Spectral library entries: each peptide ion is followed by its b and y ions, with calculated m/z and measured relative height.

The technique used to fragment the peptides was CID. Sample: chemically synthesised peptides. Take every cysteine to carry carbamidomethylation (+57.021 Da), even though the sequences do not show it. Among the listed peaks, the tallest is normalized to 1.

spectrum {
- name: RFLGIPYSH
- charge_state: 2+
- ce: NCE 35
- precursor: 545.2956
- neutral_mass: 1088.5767
ProductMz	norm. int.	Annotation
587.366	1.00	b5
503.225	0.86	y4
934.515	0.53	b8
847.482	0.31	b7
243.109	0.17	y2
156.077	0.11	y1
933.483	0.09	y8
474.282	0.06	b4
406.172	0.04	y3
467.761	0.04	b8^2
417.261	0.03	b3
673.330	0.03	y6
684.419	0.03	b6
342.713	0.02	b6^2
467.245	0.02	y8^2
616.309	0.01	y5
}

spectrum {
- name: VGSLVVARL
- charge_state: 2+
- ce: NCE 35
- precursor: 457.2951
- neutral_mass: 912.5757
ProductMz	norm. int.	Annotation
557.377	1.00	y5
391.748	0.71	b8^2
359.240	0.43	y3
357.213	0.41	b4
555.350	0.19	b6
288.203	0.18	y2
757.493	0.18	y7
379.250	0.17	y7^2
670.461	0.15	y6
782.488	0.14	b8
626.387	0.11	b7
814.515	0.10	y8
244.129	0.07	b3
157.097	0.04	b2
132.102	0.02	y1
407.761	0.02	y8^2
279.192	0.01	y5^2
}

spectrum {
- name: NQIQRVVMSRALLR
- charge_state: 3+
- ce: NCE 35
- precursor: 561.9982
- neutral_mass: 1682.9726
ProductMz	norm. int.	Annotation
755.438	1.00	b13^2
664.901	0.86	y11^2
698.896	0.40	b12^2
721.443	0.37	y12^2
472.324	0.26	y4
473.287	0.21	y8^2
243.109	0.17	b2
175.119	0.15	y1
356.193	0.15	b3
522.821	0.15	y9^2
606.835	0.15	b10^2
739.421	0.12	b6
642.354	0.10	b11^2
320.680	0.08	b5^2
640.353	0.08	b5
401.287	0.07	y3
838.489	0.07	b7
358.232	0.06	y6^2
423.753	0.06	y7^2
485.269	0.05	b8^2
528.785	0.05	b9^2
600.872	0.05	y10^2
628.425	0.05	y5
288.203	0.03	y2
969.530	0.03	b8
370.214	0.02	b6^2
419.748	0.02	b7^2
484.251	0.02	b4
715.457	0.02	y6
785.472	0.02	y13^2
1056.562	0.01	b9
}

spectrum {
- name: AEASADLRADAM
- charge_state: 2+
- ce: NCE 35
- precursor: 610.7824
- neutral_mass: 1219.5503
ProductMz	norm. int.	Annotation
536.257	1.00	b11^2
791.372	0.66	y7
1020.478	0.62	y10
510.743	0.58	y10^2
949.441	0.55	y9
1000.469	0.55	b10
1071.506	0.49	b11
563.261	0.45	y5
862.409	0.42	y8
814.405	0.41	b8
676.345	0.32	y6
500.738	0.29	b10^2
201.087	0.23	b2
545.220	0.22	b6
272.124	0.18	b3
885.442	0.18	b9
658.304	0.17	b7
430.193	0.15	b5
221.095	0.14	y2
407.159	0.12	y4
359.156	0.10	b4
575.264	0.07	y11^2
336.122	0.04	y3
475.224	0.04	y9^2
431.708	0.02	y8^2
443.225	0.02	b9^2
396.189	0.01	y7^2
}

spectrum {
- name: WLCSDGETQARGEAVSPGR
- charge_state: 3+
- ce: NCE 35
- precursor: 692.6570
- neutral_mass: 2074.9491
ProductMz	norm. int.	Annotation
888.900	1.00	y17^2
808.885	0.29	y16^2
707.855	0.20	y14^2
614.823	0.12	y12^2
765.369	0.09	y15^2
945.442	0.09	y18^2
300.171	0.07	b2
681.299	0.06	b12^2
460.201	0.05	b3
500.270	0.05	y10^2
416.225	0.04	y4
464.752	0.03	y9^2
515.294	0.03	y5
564.299	0.03	y11^2
586.331	0.03	y6
662.260	0.03	b5
679.345	0.02	y13^2
772.395	0.02	y8
830.873	0.02	b15^2
652.788	0.01	b11^2
848.324	0.01	b7
}

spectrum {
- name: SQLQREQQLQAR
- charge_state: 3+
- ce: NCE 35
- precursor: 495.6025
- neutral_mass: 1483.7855
ProductMz	norm. int.	Annotation
635.355	1.00	y10^2
578.813	0.18	y9^2
216.098	0.17	b2
514.783	0.12	y8^2
487.299	0.08	y4
374.215	0.06	y3
615.357	0.06	y5
329.182	0.05	b3
435.725	0.04	b7^2
371.696	0.02	b6^2
457.241	0.02	b4
556.296	0.02	b9^2
620.326	0.02	b10^2
743.416	0.02	y6
246.156	0.01	y2
}

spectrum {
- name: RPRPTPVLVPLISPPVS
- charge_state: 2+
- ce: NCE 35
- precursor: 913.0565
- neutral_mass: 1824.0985
ProductMz	norm. int.	Annotation
713.948	1.00	b13^2
670.432	0.84	b12^2
613.890	0.80	b11^2
1016.636	0.71	b9
804.484	0.63	b7
809.477	0.51	y8
705.415	0.43	b6
762.475	0.41	b14^2
835.006	0.41	y16^2
1571.952	0.41	y15
508.822	0.35	b9^2
399.224	0.29	y4
860.535	0.20	b16^2
811.001	0.18	b15^2
486.256	0.16	y5
712.424	0.16	y7
1669.005	0.16	y16
1339.857	0.14	b12
557.348	0.12	b10^2
1426.889	0.12	b13
254.161	0.06	b2
410.262	0.06	b3
1226.773	0.06	b11
1415.851	0.06	y14
599.340	0.04	y6
608.363	0.04	b5
786.480	0.02	y15^2
1217.750	0.02	y12
}